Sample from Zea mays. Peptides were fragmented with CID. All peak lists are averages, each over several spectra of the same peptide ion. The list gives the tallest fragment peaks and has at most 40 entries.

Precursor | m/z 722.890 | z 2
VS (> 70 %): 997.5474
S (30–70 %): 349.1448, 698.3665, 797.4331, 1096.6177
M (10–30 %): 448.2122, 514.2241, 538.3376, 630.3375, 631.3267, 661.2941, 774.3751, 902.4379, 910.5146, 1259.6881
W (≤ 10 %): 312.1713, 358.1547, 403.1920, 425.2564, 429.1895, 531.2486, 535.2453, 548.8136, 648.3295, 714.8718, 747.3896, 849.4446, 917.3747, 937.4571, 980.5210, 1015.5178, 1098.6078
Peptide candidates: {"GQYVSLVC[Carbamidomethyl]LLHR": "very high, 99%"}
Formula: C64H105N19O17S | Cleavages seen: 9 of 11
Fragment annotation: y2 312.1713; b3 349.1448; y3 425.2564; b4 448.2122; b5 535.2453; y4 538.3376; y9++ 548.8136; y10++ 630.3375; b6 648.3295; y5 698.3665; b7 747.3896; y6 797.4331; y7 910.5146; y8-NH3 980.5210; y8 997.5474; y9 1096.6177; y10 1259.6881